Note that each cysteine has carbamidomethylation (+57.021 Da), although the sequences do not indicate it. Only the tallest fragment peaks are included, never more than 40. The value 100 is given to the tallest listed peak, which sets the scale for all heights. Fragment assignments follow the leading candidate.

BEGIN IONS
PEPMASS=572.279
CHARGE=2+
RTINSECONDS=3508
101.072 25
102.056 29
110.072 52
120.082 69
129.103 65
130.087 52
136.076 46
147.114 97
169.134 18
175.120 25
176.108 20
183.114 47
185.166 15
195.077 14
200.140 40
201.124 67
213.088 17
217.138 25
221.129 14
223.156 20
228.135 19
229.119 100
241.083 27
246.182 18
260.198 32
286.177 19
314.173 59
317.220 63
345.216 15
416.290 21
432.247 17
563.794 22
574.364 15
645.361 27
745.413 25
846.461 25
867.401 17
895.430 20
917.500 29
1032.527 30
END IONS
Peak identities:
175.12: y1
895.43: y7
221.13: a2
120.08: immonium F
136.08: immonium Y
Assignment: FTTNDLNYR
Probability: 0.90
Chemical formula: C50H74N14O17
Bonds covered: 2 of 8
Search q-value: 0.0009
Neutral mass: 1142.543 Da
Order not shown by the fragments: F1-T2, T3-Y8

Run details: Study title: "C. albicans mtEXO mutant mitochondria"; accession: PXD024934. The sample material stems from Candida albicans. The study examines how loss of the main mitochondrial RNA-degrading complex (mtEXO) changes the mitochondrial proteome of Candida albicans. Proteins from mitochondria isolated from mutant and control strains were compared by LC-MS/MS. Experimental condition: material: isolated mitochondria; extract: FASP trypsin digest. Digestion of the proteins employed trypsin. Spectra from LTQ Orbitrap Elite, fragmentation method HCD.